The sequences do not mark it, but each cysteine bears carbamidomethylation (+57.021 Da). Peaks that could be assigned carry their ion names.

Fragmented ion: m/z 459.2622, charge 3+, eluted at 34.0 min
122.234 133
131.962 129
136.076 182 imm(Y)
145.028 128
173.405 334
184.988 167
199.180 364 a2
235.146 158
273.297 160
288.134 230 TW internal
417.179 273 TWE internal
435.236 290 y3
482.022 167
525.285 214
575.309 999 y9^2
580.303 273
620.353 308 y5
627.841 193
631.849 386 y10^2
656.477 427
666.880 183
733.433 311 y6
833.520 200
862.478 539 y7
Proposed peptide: LLTWEIGKPYR
Chance of being right: 99%
PTMs: none | Error: -0.9 ppm | Intensity explained: 58% | Bond coverage: 6 of 10 | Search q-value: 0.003 | Protein match: 4-(Hydroxymethyl)benzenesulfonate dehydrogenase TsaD1 (tsaD1, A0A0D8FVS9) | Organism: Ferrimicrobium acidiphilum | Observed mass: 1374.765 Da

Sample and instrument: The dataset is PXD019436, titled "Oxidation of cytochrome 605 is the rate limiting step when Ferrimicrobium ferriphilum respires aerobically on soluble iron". organism=Ferrimicrobium acidiphilum DSM 19497. The sample: strain: DSM 19497; material: cells. Protein cleavage by trypsin. Acquisition details: instrument Orbitrap Fusion, fragmentation HCD.